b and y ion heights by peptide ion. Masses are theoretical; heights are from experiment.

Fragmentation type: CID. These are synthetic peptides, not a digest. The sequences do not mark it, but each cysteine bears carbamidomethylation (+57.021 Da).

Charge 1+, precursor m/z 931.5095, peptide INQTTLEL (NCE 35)
356.193 3 b3+
374.229 2 y3+
457.241 7 b4+
475.276 3 y4+
558.288 25 b5+
576.324 5 y5+
671.372 73 b6+
704.383 11 y6+
800.415 100 b7+
818.425 6 y7+

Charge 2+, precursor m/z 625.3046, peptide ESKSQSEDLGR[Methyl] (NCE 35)
189.135 6 y1+
246.156 5 y2+
302.158 2 y5++
324.153 1 b6++
345.177 5 b3+
345.674 1 y6++
359.240 59 y3+
388.675 7 b7++
432.209 8 b4+
446.188 6 b8++
453.220 5 y8++
474.267 17 y4+
502.730 8 b9++
517.267 67 y9++
560.783 91 y10++
603.310 100 y5+
647.299 5 b6+
690.342 45 y6+
776.342 15 b7+
818.400 22 y7+
891.369 34 b8+
905.432 94 y8+
1004.453 4 b9+
1061.475 2 b10+
1120.559 3 y10+

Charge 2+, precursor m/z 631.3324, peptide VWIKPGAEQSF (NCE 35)
253.118 13 y2+
286.155 93 b2+
381.177 4 y3+
399.239 50 b3+
488.759 7 y9++
505.277 11 b9++
510.219 5 y4+
527.334 15 b4+
548.793 53 b10++
581.257 5 y5+
581.798 18 y10++
624.387 2 b5+
681.408 2 b6+
735.331 87 y7+
752.445 11 b7+
863.426 71 y8+
881.488 11 b8+
976.510 100 y9+
1009.547 21 b9+
1096.579 5 b10+
1162.589 1 y10+

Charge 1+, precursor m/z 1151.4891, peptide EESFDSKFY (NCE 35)
346.124 1 b3+
457.245 14 y3+
493.193 1 b4+
544.277 28 y4+
608.220 7 b5+
659.304 15 y5+
695.252 11 b6+
806.372 6 y6+
823.347 26 b7+
893.404 24 y7+
970.415 100 b8+
1022.447 6 y8+